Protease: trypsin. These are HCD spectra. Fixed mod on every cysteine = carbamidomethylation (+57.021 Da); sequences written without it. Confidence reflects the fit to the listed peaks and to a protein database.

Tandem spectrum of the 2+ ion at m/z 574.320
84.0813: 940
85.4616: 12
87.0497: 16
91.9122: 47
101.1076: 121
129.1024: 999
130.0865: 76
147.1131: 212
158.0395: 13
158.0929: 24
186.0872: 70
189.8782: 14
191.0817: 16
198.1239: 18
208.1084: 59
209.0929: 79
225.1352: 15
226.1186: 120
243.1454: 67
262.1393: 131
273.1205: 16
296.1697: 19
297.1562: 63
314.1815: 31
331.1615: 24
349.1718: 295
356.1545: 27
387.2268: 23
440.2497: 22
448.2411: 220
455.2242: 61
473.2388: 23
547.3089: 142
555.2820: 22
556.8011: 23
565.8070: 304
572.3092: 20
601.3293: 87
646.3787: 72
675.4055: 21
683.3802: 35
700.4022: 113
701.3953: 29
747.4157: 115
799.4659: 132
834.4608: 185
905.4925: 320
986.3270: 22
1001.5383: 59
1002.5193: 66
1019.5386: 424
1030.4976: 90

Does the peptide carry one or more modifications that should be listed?
No, none.

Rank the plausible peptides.
1) KNASTVVVSDK 99%

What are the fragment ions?
- y1, 147.1131
- y2, 262.1393
- y3, 349.1718
- y4, 448.2411
- y5, 547.3089
- y6, 646.3787
- y7, 747.4157
- y8, 834.4608
- y9, 905.4925
- y10, 1019.5386
- b2, 243.1454
- b3, 314.1815
- b6, 601.3293
- b7, 700.4022
- b8, 799.4659
- b10, 1001.5383
- y1-H2O, 129.1024
- y1-NH3, 130.0865
- y3-H2O, 331.1615
- y10-NH3, 1002.5193
- b2-H2O, 225.1352
- b2-NH3, 226.1186
- b3-H2O, 296.1697
- b3-NH3, 297.1562
- b7-NH3, 683.3802
- a1, 101.1076
- p-NH3++, 565.8070
- internal NA-CO, 158.0929
- internal NA, 186.0872
- internal NAS, 273.1205
- internal STVV, 387.2268
- imm K-NH3, 84.0813

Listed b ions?
b2, b3, b6, b7, b8 and b10.

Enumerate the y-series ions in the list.
y1, y2, y3, y4, y5, y6, y7, y8, y9 and y10.